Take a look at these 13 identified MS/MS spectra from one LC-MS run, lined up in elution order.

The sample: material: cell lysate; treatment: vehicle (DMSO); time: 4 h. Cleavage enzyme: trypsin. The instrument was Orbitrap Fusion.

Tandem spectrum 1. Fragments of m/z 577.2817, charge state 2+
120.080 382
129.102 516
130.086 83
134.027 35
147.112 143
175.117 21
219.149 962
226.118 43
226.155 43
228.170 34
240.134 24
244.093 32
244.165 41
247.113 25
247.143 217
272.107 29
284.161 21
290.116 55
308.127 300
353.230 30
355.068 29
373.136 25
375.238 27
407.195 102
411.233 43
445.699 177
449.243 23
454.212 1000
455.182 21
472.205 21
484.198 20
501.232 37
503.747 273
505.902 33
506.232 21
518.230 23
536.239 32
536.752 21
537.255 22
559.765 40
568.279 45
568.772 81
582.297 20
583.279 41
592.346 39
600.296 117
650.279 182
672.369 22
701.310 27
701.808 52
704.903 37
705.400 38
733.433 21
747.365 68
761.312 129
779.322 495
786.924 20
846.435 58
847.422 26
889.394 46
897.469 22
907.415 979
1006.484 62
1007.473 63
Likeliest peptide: FVKENEVC[+58.0055]K
Reliability: highly likely, 90%
Ions assigned:
120.080 382 <immonium F>
129.102 516 <y1-H2O>
130.086 83 <y1-NH3>
134.027 35 <?>
147.112 143 <y1>
175.117 21 <?>
219.149 962 <a2>
226.118 43 <?>
226.155 43 <?>
228.170 34 <int VK>
240.134 24 <?>
244.093 32 <int EN>
244.165 41 <?>
247.113 25 <?>
247.143 217 <b2>
272.107 29 <?>
284.161 21 <?>
290.116 55 <y2-H2O>
308.127 300 <y2>
353.230 30 <?>
355.068 29 <?>
373.136 25 <int ENE>
375.238 27 <b3>
407.195 102 <y3>
411.233 43 <?>
445.699 177 <y7-NH3^2+>
449.243 23 <?>
454.212 1000 <y7^2+>
455.182 21 <?>
472.205 21 <int ENEV>
484.198 20 <?>
501.232 37 <int KENE>
503.747 273 <y8^2+>
505.902 33 <?>
506.232 21 <?>
518.230 23 <y4-H2O>
536.239 32 <y4>
536.752 21 <?>
537.255 22 <?>
559.765 40 <?>
568.279 45 <p-H2O^2+>
568.772 81 <p-NH3^2+>
582.297 20 <?>
583.279 41 <?>
592.346 39 <?>
600.296 117 <?>
650.279 182 <y5>
672.369 22 <?>
701.310 27 <?>
701.808 52 <?>
704.903 37 <?>
705.400 38 <?>
733.433 21 <?>
747.365 68 <b6>
761.312 129 <y6-H2O>
779.322 495 <y6>
786.924 20 <?>
846.435 58 <b7>
847.422 26 <?>
889.394 46 <?>
897.469 22 <?>
907.415 979 <y7>
1006.484 62 <y8>
1007.473 63 <?>

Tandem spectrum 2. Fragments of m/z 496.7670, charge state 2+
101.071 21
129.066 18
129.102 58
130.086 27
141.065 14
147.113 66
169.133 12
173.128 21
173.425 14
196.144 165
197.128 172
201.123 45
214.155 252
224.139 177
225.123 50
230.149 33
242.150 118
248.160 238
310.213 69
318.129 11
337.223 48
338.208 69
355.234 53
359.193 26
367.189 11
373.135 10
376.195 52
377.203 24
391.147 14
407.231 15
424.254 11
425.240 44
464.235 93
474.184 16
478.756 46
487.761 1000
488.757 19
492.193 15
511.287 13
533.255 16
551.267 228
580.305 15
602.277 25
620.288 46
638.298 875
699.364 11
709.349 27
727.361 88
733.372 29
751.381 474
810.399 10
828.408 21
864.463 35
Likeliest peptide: QLISSSETK
Reliability: almost certain, 99%
Explained intensity: 87% | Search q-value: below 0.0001 | Order not shown by the fragments: none
Ions assigned:
101.071 21 <a1>
129.066 18 <?>
129.102 58 <y1-H2O>
130.086 27 <y1-NH3>
141.065 14 <?>
147.113 66 <y1>
169.133 12 <?>
173.128 21 <int IS-CO>
173.425 14 <?>
196.144 165 <?>
197.128 172 <?>
201.123 45 <int IS>
214.155 252 <a2>
224.139 177 <b2-H2O>
225.123 50 <b2-NH3>
230.149 33 <y2-H2O>
242.150 118 <b2>
248.160 238 <y2>
310.213 69 <?>
318.129 11 <int SET>
337.223 48 <b3-H2O>
338.208 69 <b3-NH3>
355.234 53 <b3>
359.193 26 <y3-H2O>
367.189 11 <y7-H2O^2+>
373.135 10 <?>
376.195 52 <y7^2+>
377.203 24 <y3>
391.147 14 <int SSSE>
407.231 15 <?>
424.254 11 <b4-H2O>
425.240 44 <b4-NH3>
464.235 93 <y4>
474.184 16 <?>
478.756 46 <?>
487.761 1000 <p-H2O^2+>
488.757 19 <?>
492.193 15 <?>
511.287 13 <b5-H2O>
533.255 16 <y5-H2O>
551.267 228 <y5>
580.305 15 <?>
602.277 25 <?>
620.288 46 <y6-H2O>
638.298 875 <y6>
699.364 11 <?>
709.349 27 <?>
727.361 88 <b7-H2O>
733.372 29 <y7-H2O>
751.381 474 <y7>
810.399 10 <?>
828.408 21 <b8-H2O>
864.463 35 <y8>

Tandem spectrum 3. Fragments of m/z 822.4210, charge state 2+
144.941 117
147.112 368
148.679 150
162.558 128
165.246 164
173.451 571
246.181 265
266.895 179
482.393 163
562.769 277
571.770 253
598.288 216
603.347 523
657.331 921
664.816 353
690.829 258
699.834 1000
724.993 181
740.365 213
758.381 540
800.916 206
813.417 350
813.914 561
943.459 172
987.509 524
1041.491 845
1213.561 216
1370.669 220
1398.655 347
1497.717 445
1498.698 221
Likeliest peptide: VRTNADTPADTANAVK
Reliability: highly likely, 90%
Explained intensity: 76% | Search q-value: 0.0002 | Organism: [Clostridium] asparagiforme | Order not shown by the fragments: V1-D6, P8-D10, N13-A14
Ions assigned:
144.941 117 <?>
147.112 368 <y1>
148.679 150 <?>
162.558 128 <?>
165.246 164 <?>
173.451 571 <?>
246.181 265 <y2>
266.895 179 <?>
482.393 163 <?>
562.769 277 <b11-H2O^2+>
571.770 253 <b11^2+>
598.288 216 <b12-H2O^2+>
603.347 523 <y6>
657.331 921 <b6>
664.816 353 <?>
690.829 258 <b14-H2O^2+>
699.834 1000 <b14^2+>
724.993 181 <?>
740.365 213 <b7-H2O>
758.381 540 <b7>
800.916 206 <?>
813.417 350 <p-H2O^2+>
813.914 561 <p-NH3^2+>
943.459 172 <?>
987.509 524 <y10>
1041.491 845 <b10>
1213.561 216 <b12>
1370.669 220 <y14-H2O>
1398.655 347 <b14>
1497.717 445 <b15>
1498.698 221 <?>

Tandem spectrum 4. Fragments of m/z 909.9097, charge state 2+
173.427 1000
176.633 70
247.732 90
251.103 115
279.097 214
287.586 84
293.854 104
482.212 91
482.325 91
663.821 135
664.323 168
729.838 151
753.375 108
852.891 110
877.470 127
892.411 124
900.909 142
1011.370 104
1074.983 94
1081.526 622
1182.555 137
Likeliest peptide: DYVDGSTPSGSSAYEKR
Reliability: highly likely, 90%
Explained intensity: 42% | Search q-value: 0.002 | Order not shown by the fragments: D1-Y2, V3-D4, G5-S6, P8-S11, S12-R17
Ions assigned:
173.427 1000 <?>
176.633 70 <?>
247.732 90 <?>
251.103 115 <a2>
279.097 214 <b2>
287.586 84 <?>
293.854 104 <?>
482.212 91 <?>
482.325 91 <?>
663.821 135 <y13^2+>
664.323 168 <y13^2+ 13C>
729.838 151 <?>
753.375 108 <y6>
852.891 110 <?>
877.470 127 <?>
892.411 124 <?>
900.909 142 <p-H2O^2+>
1011.370 104 <?>
1074.983 94 <?>
1081.526 622 <y10>
1182.555 137 <y11>

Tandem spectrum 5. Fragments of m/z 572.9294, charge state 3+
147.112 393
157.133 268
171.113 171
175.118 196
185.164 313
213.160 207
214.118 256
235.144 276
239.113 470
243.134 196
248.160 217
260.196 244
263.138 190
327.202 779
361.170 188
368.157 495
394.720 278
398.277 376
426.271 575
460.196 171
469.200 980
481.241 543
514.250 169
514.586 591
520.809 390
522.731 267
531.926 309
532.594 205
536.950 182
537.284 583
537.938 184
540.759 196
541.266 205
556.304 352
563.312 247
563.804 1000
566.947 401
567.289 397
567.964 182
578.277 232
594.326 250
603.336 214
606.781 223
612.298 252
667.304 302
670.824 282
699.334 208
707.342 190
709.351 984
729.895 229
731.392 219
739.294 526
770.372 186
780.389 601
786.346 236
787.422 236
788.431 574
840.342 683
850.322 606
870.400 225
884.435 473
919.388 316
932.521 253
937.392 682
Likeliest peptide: THELIDAPTC[+58.0055]NSETK
Reliability: highly likely, 90%
Organism: Enterocloster citroniae
Ions assigned:
147.112 393 <y1>
157.133 268 <?>
171.113 171 <?>
175.118 196 <?>
185.164 313 <?>
213.160 207 <?>
214.118 256 <?>
235.144 276 <?>
239.113 470 <b2>
243.134 196 <?>
248.160 217 <y2>
260.196 244 <?>
263.138 190 <?>
327.202 779 <?>
361.170 188 <?>
368.157 495 <b3>
394.720 278 <?>
398.277 376 <?>
426.271 575 <?>
460.196 171 <y8-H2O^2+>
469.200 980 <y8^2+>
481.241 543 <b4>
514.250 169 <?>
514.586 591 <?>
520.809 390 <?>
522.731 267 <?>
531.926 309 <?>
532.594 205 <?>
536.950 182 <?>
537.284 583 <?>
537.938 184 <?>
540.759 196 <?>
541.266 205 <?>
556.304 352 <?>
563.312 247 <?>
563.804 1000 <?>
566.947 401 <?>
567.289 397 <?>
567.964 182 <?>
578.277 232 <y5>
594.326 250 <b5>
603.336 214 <?>
606.781 223 <?>
612.298 252 <?>
667.304 302 <?>
670.824 282 <?>
699.334 208 <?>
707.342 190 <?>
709.351 984 <b6>
729.895 229 <?>
731.392 219 <?>
739.294 526 <y6>
770.372 186 <?>
780.389 601 <b7>
786.346 236 <?>
787.422 236 <?>
788.431 574 <?>
840.342 683 <y7>
850.322 606 <?>
870.400 225 <?>
884.435 473 <?>
919.388 316 <y8-H2O>
932.521 253 <?>
937.392 682 <y8>

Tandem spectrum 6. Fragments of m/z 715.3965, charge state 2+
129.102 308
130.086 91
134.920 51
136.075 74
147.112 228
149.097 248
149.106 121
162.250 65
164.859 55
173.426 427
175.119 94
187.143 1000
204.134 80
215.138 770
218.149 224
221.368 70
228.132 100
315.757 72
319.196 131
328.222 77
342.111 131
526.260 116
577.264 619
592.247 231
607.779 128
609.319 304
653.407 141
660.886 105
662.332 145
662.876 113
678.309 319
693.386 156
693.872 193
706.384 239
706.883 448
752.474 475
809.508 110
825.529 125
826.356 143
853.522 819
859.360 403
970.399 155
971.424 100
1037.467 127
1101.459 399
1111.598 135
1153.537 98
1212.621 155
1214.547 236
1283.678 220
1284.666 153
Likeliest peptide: RIVNVAVTPC[+58.0055]TAK
Reliability: highly likely, 90%
Organism: Enterocloster hominis
Ions assigned:
129.102 308 <y1-H2O>
130.086 91 <y1-NH3>
134.920 51 <?>
136.075 74 <?>
147.112 228 <y1>
149.097 248 <?>
149.106 121 <?>
162.250 65 <?>
164.859 55 <?>
173.426 427 <?>
175.119 94 <?>
187.143 1000 <?>
204.134 80 <?>
215.138 770 <?>
218.149 224 <y2>
221.368 70 <?>
228.132 100 <?>
315.757 72 <?>
319.196 131 <y3>
328.222 77 <?>
342.111 131 <?>
526.260 116 <?>
577.264 619 <y5>
592.247 231 <?>
607.779 128 <?>
609.319 304 <?>
653.407 141 <b6>
660.886 105 <?>
662.332 145 <?>
662.876 113 <?>
678.309 319 <y6>
693.386 156 <?>
693.872 193 <?>
706.384 239 <p-H2O^2+>
706.883 448 <p-NH3^2+>
752.474 475 <b7>
809.508 110 <?>
825.529 125 <a8>
826.356 143 <?>
853.522 819 <b8>
859.360 403 <?>
970.399 155 <?>
971.424 100 <?>
1037.467 127 <?>
1101.459 399 <?>
1111.598 135 <b10>
1153.537 98 <?>
1212.621 155 <?>
1214.547 236 <?>
1283.678 220 <b12>
1284.666 153 <?>

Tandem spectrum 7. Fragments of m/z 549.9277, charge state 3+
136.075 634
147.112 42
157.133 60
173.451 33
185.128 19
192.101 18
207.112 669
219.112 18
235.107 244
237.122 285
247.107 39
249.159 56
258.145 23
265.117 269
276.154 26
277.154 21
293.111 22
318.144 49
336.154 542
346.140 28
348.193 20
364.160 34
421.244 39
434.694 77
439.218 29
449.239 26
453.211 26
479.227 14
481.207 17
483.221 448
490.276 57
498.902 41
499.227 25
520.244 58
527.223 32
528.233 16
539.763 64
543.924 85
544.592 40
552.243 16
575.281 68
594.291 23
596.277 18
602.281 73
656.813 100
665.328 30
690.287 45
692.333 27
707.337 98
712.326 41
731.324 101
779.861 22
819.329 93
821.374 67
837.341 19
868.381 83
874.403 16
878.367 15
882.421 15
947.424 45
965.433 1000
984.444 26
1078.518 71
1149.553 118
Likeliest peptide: AYTYAIPHEYYEK
Reliability: almost certain, 99%
Explained intensity: 89% | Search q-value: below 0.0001 | Organism: [Clostridium] asparagiforme | Order not shown by the fragments: A1-Y2
Ions assigned:
136.075 634 <immonium Y>
147.112 42 <y1>
157.133 60 <int AI-CO>
173.451 33 <?>
185.128 19 <int AI>
192.101 18 <?>
207.112 669 <a2>
219.112 18 <?>
235.107 244 <b2>
237.122 285 <int YT-CO>
247.107 39 <int YT-H2O>
249.159 56 <?>
258.145 23 <y2-H2O>
265.117 269 <int YT>
276.154 26 <y2>
277.154 21 <?>
293.111 22 <int EY>
318.144 49 <b3-H2O>
336.154 542 <b3>
346.140 28 <?>
348.193 20 <int YAI>
364.160 34 <int PHE>
421.244 39 <?>
434.694 77 <y6^2+>
439.218 29 <y3>
449.239 26 <int TYAI>
453.211 26 <?>
479.227 14 <?>
481.207 17 <b4-H2O>
483.221 448 <y7^2+>
490.276 57 <?>
498.902 41 <?>
499.227 25 <?>
520.244 58 <?>
527.223 32 <int PHEY>
528.233 16 <?>
539.763 64 <y8^2+>
543.924 85 <p-H2O^3+>
544.592 40 <?>
552.243 16 <b5-H2O>
575.281 68 <y9^2+>
594.291 23 <?>
596.277 18 <b10-H2O^2+>
602.281 73 <y4>
656.813 100 <y10^2+>
665.328 30 <b6-H2O>
690.287 45 <int PHEYY>
692.333 27 <?>
707.337 98 <y11^2+>
712.326 41 <?>
731.324 101 <y5>
779.861 22 <y12-H2O^2+>
819.329 93 <int PHEYYE>
821.374 67 <?>
837.341 19 <?>
868.381 83 <y6>
874.403 16 <?>
878.367 15 <?>
882.421 15 <?>
947.424 45 <y7-H2O>
965.433 1000 <y7>
984.444 26 <?>
1078.518 71 <y8>
1149.553 118 <y9>
Looks chimeric with: IYESDPFAR [z=2] - b2 277.15, y4 490.28, y6 692.33, y7 821.37, y8 984.44

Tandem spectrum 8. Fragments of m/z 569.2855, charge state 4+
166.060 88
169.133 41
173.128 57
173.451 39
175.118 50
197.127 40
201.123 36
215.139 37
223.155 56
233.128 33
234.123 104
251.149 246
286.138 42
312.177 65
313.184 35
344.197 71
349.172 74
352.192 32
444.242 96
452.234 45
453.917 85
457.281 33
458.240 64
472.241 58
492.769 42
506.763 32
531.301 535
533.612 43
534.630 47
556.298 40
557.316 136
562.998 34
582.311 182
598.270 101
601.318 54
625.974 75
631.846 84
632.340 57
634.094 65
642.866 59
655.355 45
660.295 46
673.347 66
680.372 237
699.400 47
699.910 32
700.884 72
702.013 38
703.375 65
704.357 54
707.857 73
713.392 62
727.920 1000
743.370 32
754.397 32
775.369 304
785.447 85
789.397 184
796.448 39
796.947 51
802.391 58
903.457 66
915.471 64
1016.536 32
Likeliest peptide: AVDLHADLLRESAADVGNDHR
Reliability: highly likely, 90%
Explained intensity: 12% | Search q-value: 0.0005 | Organism: Enterocloster hominis | Order not shown by the fragments: A1-V2, H5-D15, G17-D19
Ions assigned:
166.060 88 <?>
169.133 41 <?>
173.128 57 <?>
173.451 39 <?>
175.118 50 <y1>
197.127 40 <?>
201.123 36 <?>
215.139 37 <?>
223.155 56 <?>
233.128 33 <?>
234.123 104 <?>
251.149 246 <?>
286.138 42 <b3>
312.177 65 <y2>
313.184 35 <?>
344.197 71 <?>
349.172 74 <y6^2+>
352.192 32 <?>
444.242 96 <?>
452.234 45 <?>
453.917 85 <?>
457.281 33 <?>
458.240 64 <?>
472.241 58 <?>
492.769 42 <?>
506.763 32 <?>
531.301 535 <?>
533.612 43 <?>
534.630 47 <?>
556.298 40 <?>
557.316 136 <?>
562.998 34 <?>
582.311 182 <?>
598.270 101 <y5>
601.318 54 <?>
625.974 75 <y17^3+>
631.846 84 <?>
632.340 57 <?>
634.094 65 <?>
642.866 59 <?>
655.355 45 <?>
660.295 46 <?>
673.347 66 <?>
680.372 237 <?>
699.400 47 <?>
699.910 32 <?>
700.884 72 <?>
702.013 38 <y19^3+>
703.375 65 <?>
704.357 54 <?>
707.857 73 <?>
713.392 62 <?>
727.920 1000 <?>
743.370 32 <?>
754.397 32 <?>
775.369 304 <?>
785.447 85 <?>
789.397 184 <b15^2+>
796.448 39 <?>
796.947 51 <?>
802.391 58 <?>
903.457 66 <?>
915.471 64 <b18-H2O^2+>
1016.536 32 <?>

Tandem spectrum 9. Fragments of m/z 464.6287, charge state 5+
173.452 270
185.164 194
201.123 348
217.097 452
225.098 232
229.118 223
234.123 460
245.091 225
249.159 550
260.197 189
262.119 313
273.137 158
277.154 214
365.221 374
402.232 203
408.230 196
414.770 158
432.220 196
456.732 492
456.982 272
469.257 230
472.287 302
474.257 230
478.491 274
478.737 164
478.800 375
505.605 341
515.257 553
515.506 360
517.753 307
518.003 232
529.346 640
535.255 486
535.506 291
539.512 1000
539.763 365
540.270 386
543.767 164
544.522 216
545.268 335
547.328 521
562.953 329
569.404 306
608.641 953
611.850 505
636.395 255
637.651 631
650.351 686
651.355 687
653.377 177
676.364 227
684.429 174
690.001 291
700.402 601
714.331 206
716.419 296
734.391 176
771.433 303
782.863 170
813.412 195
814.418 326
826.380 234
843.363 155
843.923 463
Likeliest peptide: FNFSHGDYEEHQGRLELLK
Reliability: almost certain, 99%
Explained intensity: 28% | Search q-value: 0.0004 | Order not shown by the fragments: F1-N2, G6-D7, G13-L17, L18-K19
Ions assigned:
173.452 270 <?>
185.164 194 <?>
201.123 348 <?>
217.097 452 <?>
225.098 232 <?>
229.118 223 <?>
234.123 460 <a2>
245.091 225 <b2-NH3>
249.159 550 <?>
260.197 189 <y2>
262.119 313 <b2>
273.137 158 <?>
277.154 214 <?>
365.221 374 <y9^3+>
402.232 203 <?>
408.230 196 <?>
414.770 158 <y7^2+>
432.220 196 <?>
456.732 492 <?>
456.982 272 <?>
469.257 230 <?>
472.287 302 <?>
474.257 230 <?>
478.491 274 <?>
478.737 164 <?>
478.800 375 <y8^2+>
505.605 341 <y12^3+>
515.257 553 <?>
515.506 360 <?>
517.753 307 <?>
518.003 232 <?>
529.346 640 <?>
535.255 486 <?>
535.506 291 <?>
539.512 1000 <?>
539.763 365 <?>
540.270 386 <?>
543.767 164 <?>
544.522 216 <?>
545.268 335 <?>
547.328 521 <y9^2+>
562.953 329 <y14^3+>
569.404 306 <?>
608.641 953 <y15^3+>
611.850 505 <y10^2+>
636.395 255 <?>
637.651 631 <y16^3+>
650.351 686 <?>
651.355 687 <?>
653.377 177 <?>
676.364 227 <y11^2+>
684.429 174 <?>
690.001 291 <?>
700.402 601 <?>
714.331 206 <?>
716.419 296 <?>
734.391 176 <?>
771.433 303 <?>
782.863 170 <?>
813.412 195 <?>
814.418 326 <?>
826.380 234 <?>
843.363 155 <?>
843.923 463 <y14^2+>

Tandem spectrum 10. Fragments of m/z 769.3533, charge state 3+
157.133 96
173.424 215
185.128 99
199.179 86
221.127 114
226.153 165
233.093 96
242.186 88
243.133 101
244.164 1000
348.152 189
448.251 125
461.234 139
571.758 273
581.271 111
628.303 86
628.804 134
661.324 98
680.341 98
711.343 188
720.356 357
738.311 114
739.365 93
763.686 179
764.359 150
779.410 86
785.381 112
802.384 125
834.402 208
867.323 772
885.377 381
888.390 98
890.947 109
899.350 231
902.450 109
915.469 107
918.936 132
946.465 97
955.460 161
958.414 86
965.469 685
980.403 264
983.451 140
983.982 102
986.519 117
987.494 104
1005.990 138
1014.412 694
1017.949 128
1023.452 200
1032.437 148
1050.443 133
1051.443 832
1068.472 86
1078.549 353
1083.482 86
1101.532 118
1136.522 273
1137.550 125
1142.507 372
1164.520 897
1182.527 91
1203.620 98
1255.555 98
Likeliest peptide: C[+58.0055]VYRDGDLAIKEFC[+58.0055]EGFPK
Reliability: highly likely, 90%
Organism: [Clostridium] asparagiforme
Ions assigned:
157.133 96 <int LA-CO>
173.424 215 <?>
185.128 99 <int LA>
199.179 86 <?>
221.127 114 <?>
226.153 165 <y2-H2O>
233.093 96 <a2>
242.186 88 <int IK>
243.133 101 <?>
244.164 1000 <y2>
348.152 189 <?>
448.251 125 <y4>
461.234 139 <?>
571.758 273 <y9^2+>
581.271 111 <?>
628.303 86 <y10^2+>
628.804 134 <?>
661.324 98 <?>
680.341 98 <?>
711.343 188 <b12^2+>
720.356 357 <y12^2+>
738.311 114 <y6>
739.365 93 <?>
763.686 179 <p-NH3^3+>
764.359 150 <?>
779.410 86 <?>
785.381 112 <?>
802.384 125 <?>
834.402 208 <?>
867.323 772 <b7>
885.377 381 <y7>
888.390 98 <?>
890.947 109 <?>
899.350 231 <?>
902.450 109 <?>
915.469 107 <?>
918.936 132 <?>
946.465 97 <?>
955.460 161 <?>
958.414 86 <b16^2+>
965.469 685 <?>
980.403 264 <b8>
983.451 140 <?>
983.982 102 <?>
986.519 117 <?>
987.494 104 <?>
1005.990 138 <?>
1014.412 694 <y8>
1017.949 128 <?>
1023.452 200 <a9>
1032.437 148 <?>
1050.443 133 <?>
1051.443 832 <b9>
1068.472 86 <?>
1078.549 353 <?>
1083.482 86 <?>
1101.532 118 <?>
1136.522 273 <?>
1137.550 125 <?>
1142.507 372 <y9>
1164.520 897 <b10>
1182.527 91 <?>
1203.620 98 <?>
1255.555 98 <?>

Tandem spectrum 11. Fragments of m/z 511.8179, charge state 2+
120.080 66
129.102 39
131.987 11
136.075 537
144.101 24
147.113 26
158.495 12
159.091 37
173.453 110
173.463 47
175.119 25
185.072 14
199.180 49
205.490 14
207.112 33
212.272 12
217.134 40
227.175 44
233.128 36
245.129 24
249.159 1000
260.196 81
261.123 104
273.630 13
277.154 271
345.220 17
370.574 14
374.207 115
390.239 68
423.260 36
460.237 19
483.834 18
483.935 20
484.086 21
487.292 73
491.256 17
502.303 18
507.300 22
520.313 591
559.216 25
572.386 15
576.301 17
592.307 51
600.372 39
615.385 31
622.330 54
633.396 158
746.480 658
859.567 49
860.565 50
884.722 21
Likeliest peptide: YILLPYLK
Reliability: almost certain, 99%
Explained intensity: 83% | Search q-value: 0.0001 | Order not shown by the fragments: none
Ions assigned:
120.080 66 <?>
129.102 39 <y1-H2O>
131.987 11 <?>
136.075 537 <immonium Y>
144.101 24 <?>
147.113 26 <y1>
158.495 12 <?>
159.091 37 <?>
173.453 110 <?>
173.463 47 <?>
175.119 25 <?>
185.072 14 <?>
199.180 49 <int IL-CO>
205.490 14 <?>
207.112 33 <?>
212.272 12 <?>
217.134 40 <?>
227.175 44 <int IL>
233.128 36 <int PY-CO>
245.129 24 <?>
249.159 1000 <a2>
260.196 81 <y2>
261.123 104 <int PY>
273.630 13 <?>
277.154 271 <b2>
345.220 17 <?>
370.574 14 <?>
374.207 115 <int LPY>
390.239 68 <b3>
423.260 36 <y3>
460.237 19 <?>
483.834 18 <?>
483.935 20 <?>
484.086 21 <?>
487.292 73 <int LLPY>
491.256 17 <?>
502.303 18 <y4-H2O>
507.300 22 <?>
520.313 591 <y4>
559.216 25 <?>
572.386 15 <?>
576.301 17 <?>
592.307 51 <?>
600.372 39 <b5>
615.385 31 <?>
622.330 54 <?>
633.396 158 <y5>
746.480 658 <y6>
859.567 49 <y7>
860.565 50 <y7 13C>
884.722 21 <?>

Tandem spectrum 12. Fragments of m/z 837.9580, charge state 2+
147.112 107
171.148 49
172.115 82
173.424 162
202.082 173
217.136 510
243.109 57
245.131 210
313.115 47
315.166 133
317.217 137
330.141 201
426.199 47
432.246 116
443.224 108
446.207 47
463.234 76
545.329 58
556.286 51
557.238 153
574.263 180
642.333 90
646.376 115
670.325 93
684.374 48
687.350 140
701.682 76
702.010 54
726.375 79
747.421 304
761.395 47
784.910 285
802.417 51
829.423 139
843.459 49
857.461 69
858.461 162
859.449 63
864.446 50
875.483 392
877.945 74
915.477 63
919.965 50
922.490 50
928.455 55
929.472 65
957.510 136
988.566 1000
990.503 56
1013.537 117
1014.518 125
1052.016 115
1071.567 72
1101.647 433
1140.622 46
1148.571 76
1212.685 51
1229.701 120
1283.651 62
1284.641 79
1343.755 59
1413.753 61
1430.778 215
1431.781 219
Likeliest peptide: MISNQILQTTLDGLK
Reliability: almost certain, 99%
Explained intensity: 67% | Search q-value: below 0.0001 | Order not shown by the fragments: M1-I2, G13-L14
Ions assigned:
147.112 107 <y1>
171.148 49 <?>
172.115 82 <?>
173.424 162 <?>
202.082 173 <int SN>
217.136 510 <a2>
243.109 57 <int NQ>
245.131 210 <b2>
313.115 47 <?>
315.166 133 <int ISN>
317.217 137 <y3>
330.141 201 <int SNQ>
426.199 47 <?>
432.246 116 <y4>
443.224 108 <int ISNQ>
446.207 47 <b4>
463.234 76 <?>
545.329 58 <y5>
556.286 51 <?>
557.238 153 <b5-NH3>
574.263 180 <b5>
642.333 90 <?>
646.376 115 <y6>
670.325 93 <b6-NH3>
684.374 48 <?>
687.350 140 <b6>
701.682 76 <?>
702.010 54 <?>
726.375 79 <?>
747.421 304 <y7>
761.395 47 <?>
784.910 285 <?>
802.417 51 <?>
829.423 139 <?>
843.459 49 <?>
857.461 69 <y8-H2O>
858.461 162 <y8-NH3>
859.449 63 <?>
864.446 50 <?>
875.483 392 <y8>
877.945 74 <?>
915.477 63 <?>
919.965 50 <?>
922.490 50 <?>
928.455 55 <?>
929.472 65 <?>
957.510 136 <?>
988.566 1000 <y9>
990.503 56 <?>
1013.537 117 <?>
1014.518 125 <?>
1052.016 115 <?>
1071.567 72 <?>
1101.647 433 <y10>
1140.622 46 <?>
1148.571 76 <?>
1212.685 51 <y11-NH3>
1229.701 120 <y11>
1283.651 62 <?>
1284.641 79 <?>
1343.755 59 <y12>
1413.753 61 <y13-NH3>
1430.778 215 <y13>
1431.781 219 <y13 13C>

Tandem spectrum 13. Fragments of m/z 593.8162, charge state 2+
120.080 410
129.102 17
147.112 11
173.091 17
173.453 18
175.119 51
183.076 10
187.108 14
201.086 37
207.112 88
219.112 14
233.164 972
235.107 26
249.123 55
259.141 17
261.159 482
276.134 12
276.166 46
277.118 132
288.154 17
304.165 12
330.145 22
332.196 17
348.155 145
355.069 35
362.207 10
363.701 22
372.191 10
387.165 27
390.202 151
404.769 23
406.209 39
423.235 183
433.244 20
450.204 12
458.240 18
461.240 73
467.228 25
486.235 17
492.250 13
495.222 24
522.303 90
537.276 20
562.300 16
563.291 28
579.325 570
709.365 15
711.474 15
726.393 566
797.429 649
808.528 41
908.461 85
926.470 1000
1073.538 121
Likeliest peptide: LFEAFGVFTR
Reliability: almost certain, 99%
Explained intensity: 93% | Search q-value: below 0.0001 | Organism: Enterocloster hominis | Order not shown by the fragments: none
Ions assigned:
120.080 410 <immonium F>
129.102 17 <?>
147.112 11 <?>
173.091 17 <int EA-CO>
173.453 18 <?>
175.119 51 <y1>
183.076 10 <int EA-H2O>
187.108 14 <?>
201.086 37 <int EA>
207.112 88 <?>
219.112 14 <int AF>
233.164 972 <a2>
235.107 26 <?>
249.123 55 <int FT>
259.141 17 <y2-NH3>
261.159 482 <b2>
276.134 12 <int AFG>
276.166 46 <y2>
277.118 132 <int FE>
288.154 17 <?>
304.165 12 <int FGV>
330.145 22 <int FEA-H2O>
332.196 17 <?>
348.155 145 <int FEA>
355.069 35 <?>
362.207 10 <a3>
363.701 22 <y6^2+>
372.191 10 <b3-H2O>
387.165 27 <?>
390.202 151 <b3>
404.769 23 <?>
406.209 39 <y3-NH3>
423.235 183 <y3>
433.244 20 <a4>
450.204 12 <?>
458.240 18 <?>
461.240 73 <b4>
467.228 25 <?>
486.235 17 <?>
492.250 13 <?>
495.222 24 <int FEAF>
522.303 90 <y4>
537.276 20 <y9^2+>
562.300 16 <y5-NH3>
563.291 28 <?>
579.325 570 <y5>
709.365 15 <y6-NH3>
711.474 15 <?>
726.393 566 <y6>
797.429 649 <y7>
808.528 41 <?>
908.461 85 <y8-H2O>
926.470 1000 <y8>
1073.538 121 <y9>